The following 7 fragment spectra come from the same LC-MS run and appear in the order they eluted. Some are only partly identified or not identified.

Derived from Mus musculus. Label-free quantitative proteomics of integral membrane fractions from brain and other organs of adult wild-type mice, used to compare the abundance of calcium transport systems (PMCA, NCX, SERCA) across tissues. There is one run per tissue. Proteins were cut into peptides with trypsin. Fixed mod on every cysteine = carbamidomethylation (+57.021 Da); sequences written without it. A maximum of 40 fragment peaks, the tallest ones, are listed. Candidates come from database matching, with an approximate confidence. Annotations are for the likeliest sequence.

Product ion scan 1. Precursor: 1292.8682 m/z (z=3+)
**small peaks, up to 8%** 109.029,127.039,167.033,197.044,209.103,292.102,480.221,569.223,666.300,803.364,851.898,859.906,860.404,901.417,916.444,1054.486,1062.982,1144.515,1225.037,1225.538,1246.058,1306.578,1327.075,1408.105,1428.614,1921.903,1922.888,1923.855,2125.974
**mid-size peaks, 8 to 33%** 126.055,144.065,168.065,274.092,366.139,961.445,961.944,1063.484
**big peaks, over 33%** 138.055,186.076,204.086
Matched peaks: 204.09 oxonium HexNAc, 138.06 oxonium HexNAc fragment, 186.08 oxonium HexNAc-H2O, 168.07 oxonium HexNAc-2H2O, 961.94 Y1²⁺ isotope, 144.07 oxonium HexNAc fragment, 366.14 oxonium HexHexNAc, 274.09 oxonium NeuAc-H2O, 1063.48 Y2²⁺ isotope, 961.45 Y1²⁺, 292.10 oxonium NeuAc, 1062.98 Y2²⁺, 860.40 Y0²⁺ isotope, 1225.54 Y4²⁺ isotope, 480.22 b5, 666.30 b6, 859.91 Y0²⁺, 803.36 b7, 209.10 b2, 916.44 b8, 1225.04 Y4²⁺
Match: AHAEAWHLYN[+2157.7830]STYR
Probability: 90%
PTMs: an N-glycan of composition HexNAc6Hex4NeuAc1 on N10

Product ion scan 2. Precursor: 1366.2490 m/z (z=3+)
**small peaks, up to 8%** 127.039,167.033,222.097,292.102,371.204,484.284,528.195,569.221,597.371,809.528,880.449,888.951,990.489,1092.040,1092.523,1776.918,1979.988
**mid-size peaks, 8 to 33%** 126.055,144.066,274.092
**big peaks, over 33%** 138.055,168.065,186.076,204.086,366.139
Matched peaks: 204.09 oxonium HexNAc, 138.06 oxonium HexNAc fragment, 168.07 oxonium HexNAc-2H2O, 366.14 oxonium HexHexNAc, 186.08 oxonium HexNAc-H2O, 274.09 oxonium NeuAc-H2O, 144.07 oxonium HexNAc fragment, 292.10 oxonium NeuAc, 990.49 Y1²⁺, 1979.99 Y1, 888.95 Y0²⁺, 371.20 y3, 597.37 y5, 484.28 y4, 1776.92 Y0, 1092.04 Y2²⁺, 809.53 y7, 528.20 oxonium Hex2HexNAc
Match: FTCN[+2319.8358]QTTDVIIIHSK
Probability: 90%
PTMs: an N-glycan of composition HexNAc6Hex5NeuAc1 on N4

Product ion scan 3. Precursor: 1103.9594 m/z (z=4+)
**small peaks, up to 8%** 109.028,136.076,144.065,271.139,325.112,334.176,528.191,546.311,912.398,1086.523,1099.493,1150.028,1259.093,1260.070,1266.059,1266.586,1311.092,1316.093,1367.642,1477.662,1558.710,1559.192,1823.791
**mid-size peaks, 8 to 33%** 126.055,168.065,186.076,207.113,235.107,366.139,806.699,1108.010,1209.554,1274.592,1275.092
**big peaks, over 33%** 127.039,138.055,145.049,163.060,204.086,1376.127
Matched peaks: 204.09 oxonium HexNAc, 138.06 oxonium HexNAc fragment, 1376.13 Y1²⁺, 168.07 oxonium HexNAc-2H2O, 366.14 oxonium HexHexNAc, 235.11 b2, 186.08 oxonium HexNAc-H2O, 1275.09 Y0²⁺ isotope, 207.11 a2, 1108.01 y18²⁺, 1274.59 Y0²⁺, 1367.64 y11, 144.07 oxonium HexNAc fragment, 528.19 oxonium Hex2HexNAc, 1477.66 Y2²⁺, 334.18 b3, 136.08 imm Y, 1099.49 y18-NH3²⁺, 1558.71 Y3²⁺, 546.31 y4
Match: AYVPN[+1864.6342]ATWYDYETGEELGWRK
Probability: 90%
PTMs: an N-glycan of composition HexNAc2Hex9 on N5

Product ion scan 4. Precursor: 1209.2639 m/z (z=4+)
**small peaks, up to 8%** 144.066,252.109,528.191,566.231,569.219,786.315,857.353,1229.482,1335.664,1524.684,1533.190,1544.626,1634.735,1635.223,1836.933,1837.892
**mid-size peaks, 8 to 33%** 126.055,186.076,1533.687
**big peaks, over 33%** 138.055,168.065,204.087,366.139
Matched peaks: 138.06 oxonium HexNAc fragment, 204.09 oxonium HexNAc, 168.07 oxonium HexNAc-2H2O, 366.14 oxonium HexHexNAc, 186.08 oxonium HexNAc-H2O, 1533.69 Y1²⁺ isotope, 144.07 oxonium HexNAc fragment, 1533.19 Y1²⁺, 1229.48 b11, 1635.22 Y2²⁺ isotope, 528.19 oxonium Hex2HexNAc, 786.32 b7, 252.11 b2, 566.23 b5, 1634.74 Y2²⁺, 857.35 b8, 1544.63 b14
Match: NHNAEGYAEQDPAFWGADSLLVNTSR, glycosylated (about 1972 Da of glycan, composition uncertain)
Probability: 90%

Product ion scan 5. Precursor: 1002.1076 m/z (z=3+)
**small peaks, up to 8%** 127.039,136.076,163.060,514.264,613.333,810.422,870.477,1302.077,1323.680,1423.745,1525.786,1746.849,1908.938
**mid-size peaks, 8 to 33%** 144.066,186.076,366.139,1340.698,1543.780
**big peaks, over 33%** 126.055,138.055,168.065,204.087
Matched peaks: 204.09 oxonium HexNAc, 138.06 oxonium HexNAc fragment, 168.07 oxonium HexNAc-2H2O, 366.14 oxonium HexHexNAc, 186.08 oxonium HexNAc-H2O, 1543.78 Y1, 1340.70 Y0, 144.07 oxonium HexNAc fragment, 1746.85 Y2, 514.26 y4, 613.33 y5, 870.48 y8, 810.42 b8-NH3, 136.08 imm Y, 1908.94 Y3
Match: GWLN[+1663.6082]GSLVGFYK
Probability: 90%
PTMs: an N-glycan of composition HexNAc5Hex4 on N4

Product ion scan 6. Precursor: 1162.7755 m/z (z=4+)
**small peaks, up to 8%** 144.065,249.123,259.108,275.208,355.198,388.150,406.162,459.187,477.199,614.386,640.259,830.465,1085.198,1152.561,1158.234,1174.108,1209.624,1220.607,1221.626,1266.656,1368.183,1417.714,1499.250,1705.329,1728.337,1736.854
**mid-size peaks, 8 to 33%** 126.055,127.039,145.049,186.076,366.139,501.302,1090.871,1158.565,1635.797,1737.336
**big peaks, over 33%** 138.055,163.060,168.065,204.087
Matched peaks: none
Match: not identified

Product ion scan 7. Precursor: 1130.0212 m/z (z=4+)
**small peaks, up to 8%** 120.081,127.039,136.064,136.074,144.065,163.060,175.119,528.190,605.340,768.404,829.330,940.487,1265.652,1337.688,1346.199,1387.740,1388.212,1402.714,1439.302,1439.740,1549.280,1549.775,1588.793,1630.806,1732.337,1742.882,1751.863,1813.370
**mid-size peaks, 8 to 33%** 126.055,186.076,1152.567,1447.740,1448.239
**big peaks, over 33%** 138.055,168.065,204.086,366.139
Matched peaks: 138.06 oxonium HexNAc fragment, 204.09 oxonium HexNAc, 168.07 oxonium HexNAc-2H2O, 366.14 oxonium HexHexNAc, 186.08 oxonium HexNAc-H2O, 1448.24 Y1²⁺ isotope, 1152.57 y10, 1447.74 Y1²⁺, 144.07 oxonium HexNAc fragment, 1549.78 Y2²⁺ isotope, 605.34 y5, 940.49 y8, 1346.20 Y0²⁺, 1549.28 Y2²⁺, 1265.65 y11, 1402.71 y12, 175.12 y1, 528.19 oxonium Hex2HexNAc, 1588.79 y13, 1751.86 y14, 136.07 imm Y, 768.40 y6
Match: GILGLSN[+1825.6610]ATIYWHIPDTAYPGIYR
Probability: 90%
PTMs: an N-glycan of composition HexNAc5Hex5 on N7